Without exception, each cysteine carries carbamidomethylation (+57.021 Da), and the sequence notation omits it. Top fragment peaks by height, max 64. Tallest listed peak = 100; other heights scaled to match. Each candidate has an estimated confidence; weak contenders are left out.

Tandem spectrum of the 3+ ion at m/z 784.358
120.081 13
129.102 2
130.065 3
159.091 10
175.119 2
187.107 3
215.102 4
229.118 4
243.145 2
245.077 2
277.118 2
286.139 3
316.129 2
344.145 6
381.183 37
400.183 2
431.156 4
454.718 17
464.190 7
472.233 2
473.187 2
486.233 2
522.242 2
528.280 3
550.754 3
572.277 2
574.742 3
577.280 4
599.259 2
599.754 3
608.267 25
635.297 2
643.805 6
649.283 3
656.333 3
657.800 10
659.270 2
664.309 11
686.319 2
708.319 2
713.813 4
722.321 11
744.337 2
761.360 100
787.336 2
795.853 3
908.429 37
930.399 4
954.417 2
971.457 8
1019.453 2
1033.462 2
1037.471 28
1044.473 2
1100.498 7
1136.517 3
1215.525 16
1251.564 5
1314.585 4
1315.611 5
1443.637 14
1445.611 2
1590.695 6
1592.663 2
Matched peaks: Imm-F = 120.081; Imm-W = 159.091; y1+ = 175.119; int DV-CO = 187.107; int DV = 215.102; int DI = 229.118; int NK = 243.145; int ED = 245.077; int EF = 277.118; b3+ = 286.139; int EW = 316.129; int EDV = 344.145; y6++ = 381.183; b4+ = 400.183; int WED = 431.156; y7++ = 454.718; y3+ = 464.190; int EDVE = 473.187; b8++ = 486.233; b5+ = 528.280; b9++ = 550.754; y4+ = 577.280; b10-H2O++ = 599.259; b10-NH3++ = 599.754; b10++ = 608.267; b11-NH3++ = 649.283; b6+ = 656.333; b11++ = 657.800; y5+ = 664.309; b12-NH3++ = 713.813; b12++ = 722.321; y6-NH3+ = 744.337; y6+ = 761.360; b13-NH3++ = 787.336; b13++ = 795.853; y7+ = 908.429; b8+ = 971.457; y8-H2O+ = 1019.453; y16++ = 1033.462; y8+ = 1037.471; b9+ = 1100.498; b10+ = 1215.525; y10+ = 1251.564; b11+ = 1314.585; b12+ = 1443.637; b13+ = 1590.695
Peptide: GDINKQEWEDVEFPSICER (99%)
Modified residues: only the fixed ones
Chemical formula: C101H151N27O36S
Intensity explained: 91%
Bond coverage: 14 of 18
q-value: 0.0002
Source protein: Pre-mRNA-splicing factor cwf5 (cwf5, O59800)
Location: 7-25
Taxon: Schizosaccharomyces pombe
Observed mass: 2350.052 Da

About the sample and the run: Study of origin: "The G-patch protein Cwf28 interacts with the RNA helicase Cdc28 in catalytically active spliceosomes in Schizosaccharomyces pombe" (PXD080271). Species: Schizosaccharomyces pombe. Sample details: strain: h- cwf28-TAP::KanMX4; genotype: Cwf28 C-terminally TAP-tagged; material: tandem affinity purification eluate from cells; treatment: bait: Cwf28-TAP; medium: YE + 5S, 32 °C; extract: tandem affinity purification, tryptic digest. Proteins were digested with trypsin. The instrument was LTQ Orbitrap Elite, and the fragmentation method was HCD.